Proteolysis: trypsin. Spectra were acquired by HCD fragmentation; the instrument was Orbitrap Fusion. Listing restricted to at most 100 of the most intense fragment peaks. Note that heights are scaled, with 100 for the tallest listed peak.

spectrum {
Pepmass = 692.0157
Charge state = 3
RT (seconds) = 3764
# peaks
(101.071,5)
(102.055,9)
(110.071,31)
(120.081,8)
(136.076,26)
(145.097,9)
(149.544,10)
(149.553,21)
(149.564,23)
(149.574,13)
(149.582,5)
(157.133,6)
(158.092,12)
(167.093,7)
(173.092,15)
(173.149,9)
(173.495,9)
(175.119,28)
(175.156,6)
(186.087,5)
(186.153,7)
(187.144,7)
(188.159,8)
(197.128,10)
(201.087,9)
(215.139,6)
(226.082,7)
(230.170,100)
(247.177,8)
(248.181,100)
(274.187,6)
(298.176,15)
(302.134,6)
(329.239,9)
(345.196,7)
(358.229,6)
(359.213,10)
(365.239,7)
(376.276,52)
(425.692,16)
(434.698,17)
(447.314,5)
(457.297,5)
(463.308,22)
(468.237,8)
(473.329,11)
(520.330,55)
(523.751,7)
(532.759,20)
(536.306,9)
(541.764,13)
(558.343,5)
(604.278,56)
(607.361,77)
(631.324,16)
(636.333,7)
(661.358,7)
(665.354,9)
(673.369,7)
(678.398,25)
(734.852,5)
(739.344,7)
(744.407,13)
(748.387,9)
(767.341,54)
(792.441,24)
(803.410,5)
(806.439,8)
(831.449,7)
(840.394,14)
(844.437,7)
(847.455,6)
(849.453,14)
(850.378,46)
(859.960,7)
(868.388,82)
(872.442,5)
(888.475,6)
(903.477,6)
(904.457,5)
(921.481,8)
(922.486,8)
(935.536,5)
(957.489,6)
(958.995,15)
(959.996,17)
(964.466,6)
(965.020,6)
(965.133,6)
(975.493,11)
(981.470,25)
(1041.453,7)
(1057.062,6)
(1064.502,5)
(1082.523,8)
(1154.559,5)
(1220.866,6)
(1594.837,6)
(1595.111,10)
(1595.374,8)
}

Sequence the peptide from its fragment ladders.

Precursor neutral mass is 2073.025 Da (m/z 692.0157, charge state 3+).

Take water plus a proton (19.018) as the start and read the y series from the C-terminus:
y1 376.276: +357.258 = K(+229.16)
y2 463.308: +87.032 = S
y3 520.330: +57.022 = G
y4 607.361: +87.031 = S
y5 678.398: +71.037 = A
y6 792.441: +114.043 = N
y7 921.481: +129.040 = E
End of the y ladder to MH+: 1152.55 = an unresolved gap

b ions read from the N-terminal end; the starting point is a proton (1.007):
b1 345.196: +344.189 = D with the terminal +229.16
b? 604.278: +259.082 = a gap, perhaps C(+57.02) + V, or M + Q
b? 767.341: +163.063 = Y
b? 868.388: +101.047 = T
b? 981.470: +113.082 = L/I
b? 1082.523: +101.053 = T

Across the two ladders, b 1082.523 to the complement of y 921.481: 71.04 = A

Partial sequence: (tmt)-D{259.082}YTLTAENASGSK(tmt). L stands for leucine or isoleucine, which have the same mass.

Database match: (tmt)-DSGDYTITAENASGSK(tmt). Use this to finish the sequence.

259.082: SGD, 259.080 by calculation
The peptide's calculated mass is 2073.027 Da.

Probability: 0.99
Ion assignments:
| m/z | ion |
|---|---|
| 102.055 | Imm-E |
| 136.076 | Imm-Y |
| 230.170 | whole tag |
| 302.134 | TAE internal |
| 345.196 | b1 |
| 376.276 | y1 |
| 463.308 | y2 |
| 520.330 | y3 |
| 604.278 | b4 |
| 607.361 | y4 |
| 678.398 | y5 |
| 739.344 | a5 |
| 767.341 | b5 |
| 792.441 | y6 |
| 840.394 | a6 |
| 850.378 | b6-H2O |
| 868.388 | b6 |
| 903.477 | y7-H2O |
| 904.457 | y7-NH3 |
| 921.481 | y7 |
| 922.486 | y7 M+1 |
| 975.493 | y8-NH3 |
| 981.470 | b7 |
| 1064.502 | b8-H2O |
| 1082.523 | b8 |